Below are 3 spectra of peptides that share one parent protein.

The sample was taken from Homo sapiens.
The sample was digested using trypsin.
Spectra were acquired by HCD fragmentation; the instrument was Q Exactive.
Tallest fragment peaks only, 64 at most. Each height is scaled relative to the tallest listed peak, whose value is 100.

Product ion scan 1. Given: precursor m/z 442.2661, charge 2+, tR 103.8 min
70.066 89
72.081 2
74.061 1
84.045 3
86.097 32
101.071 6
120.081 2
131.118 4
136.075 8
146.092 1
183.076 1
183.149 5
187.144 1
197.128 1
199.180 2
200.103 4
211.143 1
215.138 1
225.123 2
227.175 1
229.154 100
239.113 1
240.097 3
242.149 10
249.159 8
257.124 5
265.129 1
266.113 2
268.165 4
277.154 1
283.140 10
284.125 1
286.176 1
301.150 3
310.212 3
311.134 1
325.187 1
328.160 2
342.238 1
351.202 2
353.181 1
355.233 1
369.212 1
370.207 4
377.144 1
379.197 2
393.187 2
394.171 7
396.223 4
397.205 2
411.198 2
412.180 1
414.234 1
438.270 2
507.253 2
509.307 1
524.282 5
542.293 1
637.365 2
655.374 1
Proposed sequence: LQQATLPI
Reliability: good, 90%
Explained peaks: 70.066 (imm. P), 74.061 (imm. T), 84.045 (imm. Q-NH3), 86.097 (imm. L/I), 101.071 (imm. Q), 187.144 (int(TL-CO)), 197.128 (int(TL-H2O)), 200.103 (int(QA)), 211.143 (y2-H2O), 215.138 (int(TL)), 225.123 (b2-NH3), 229.154 (y2), 242.149 (b2), 257.124 (int(QQ)), 268.165 (int(ATL-H2O)), 283.140 (int(QAT-H2O)), 286.176 (int(ATL)), 301.150 (int(QAT)), 328.160 (int(QQA)), 342.238 (y3), 353.181 (b3-NH3), 370.207 (b3), 414.234 (int(QATL)), 524.282 (b5-H2O), 542.293 (b5), 637.365 (b6-H2O), 655.374 (b6)

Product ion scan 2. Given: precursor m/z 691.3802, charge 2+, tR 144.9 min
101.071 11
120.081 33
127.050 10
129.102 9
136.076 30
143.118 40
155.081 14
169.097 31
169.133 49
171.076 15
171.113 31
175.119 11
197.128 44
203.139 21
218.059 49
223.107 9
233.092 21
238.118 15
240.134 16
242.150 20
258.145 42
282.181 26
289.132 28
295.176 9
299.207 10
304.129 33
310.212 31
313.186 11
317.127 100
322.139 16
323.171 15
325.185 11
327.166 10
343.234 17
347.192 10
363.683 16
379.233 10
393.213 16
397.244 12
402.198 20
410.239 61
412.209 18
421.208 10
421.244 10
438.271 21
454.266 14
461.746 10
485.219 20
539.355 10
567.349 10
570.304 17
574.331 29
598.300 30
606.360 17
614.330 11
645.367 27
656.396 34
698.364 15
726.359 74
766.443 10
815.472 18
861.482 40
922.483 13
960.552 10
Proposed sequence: C[+57.0215]GVPAIQPVLSGLA
Reliability: firm, 99%
Explained peaks: 101.071 (imm. Q), 203.139 (y2), 218.059 (b2), 240.134 (int(LSG-H2O)), 242.150 (y3-H2O), 258.145 (int(LSG)), 282.181 (int(PAI)), 289.132 (a3), 310.212 (int(PVL)), 313.186 (int(AIQ)), 317.127 (b3), 325.185 (int(QPV)), 347.192 (y4), 397.244 (int(PVLS)), 410.239 (int(PAIQ)), 438.271 (int(IQPV)), 454.266 (int(PVLSG)), 485.219 (b5), 567.349 (int(PVLSGL)), 570.304 (a6), 598.300 (b6), 606.360 (int(PAIQPV)), 656.396 (y7), 698.364 (a7), 726.359 (b7), 766.443 (y8-H2O), 922.483 (b9)

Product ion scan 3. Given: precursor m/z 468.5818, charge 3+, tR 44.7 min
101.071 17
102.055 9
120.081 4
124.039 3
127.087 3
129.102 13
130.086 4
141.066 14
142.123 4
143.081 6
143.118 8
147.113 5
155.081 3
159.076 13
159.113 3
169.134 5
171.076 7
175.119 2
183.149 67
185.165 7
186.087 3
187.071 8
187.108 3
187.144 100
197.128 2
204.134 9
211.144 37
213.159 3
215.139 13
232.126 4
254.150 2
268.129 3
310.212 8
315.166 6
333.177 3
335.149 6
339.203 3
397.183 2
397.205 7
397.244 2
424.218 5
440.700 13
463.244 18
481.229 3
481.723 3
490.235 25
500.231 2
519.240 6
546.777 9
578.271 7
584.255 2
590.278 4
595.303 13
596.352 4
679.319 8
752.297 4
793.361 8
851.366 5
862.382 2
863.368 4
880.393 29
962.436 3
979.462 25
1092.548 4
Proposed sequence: TLPIVSNTDC[+57.0215]RK
Reliability: firm, 99%
Explained peaks: 129.102 (y1-H2O), 130.086 (y1-NH3), 147.113 (y1), 159.113 (int(VS-CO)), 183.149 (int(LP-CO)), 185.165 (int(IV-CO)), 187.108 (int(VS)), 187.144 (a2), 197.128 (b2-H2O), 211.144 (int(LP)), 213.159 (int(IV)), 215.139 (b2), 232.126 (y3++), 310.212 (int(PIV)), 397.183 (y6++), 397.205 (y10+++), 397.244 (int(PIVS)), 440.700 (y7++), 463.244 (y3), 481.229 (y8-H2O++), 481.723 (y8-NH3++), 490.235 (y8++), 546.777 (y9++), 578.271 (y4), 595.303 (y10++), 679.319 (y5), 793.361 (y6), 862.382 (y7-H2O), 863.368 (y7-NH3), 880.393 (y7), 962.436 (y8-NH3), 979.462 (y8), 1092.548 (y9)

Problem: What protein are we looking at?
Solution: Chymotrypsinogen B (P00767, Bos taurus).

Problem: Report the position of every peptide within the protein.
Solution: CGVPAIQPVLSGLA (1-14), LQQATLPI (155-162), TLPIVSNTDCRK (159-170).

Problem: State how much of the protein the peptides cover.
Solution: Of 245 residues, they cover 30 (12%).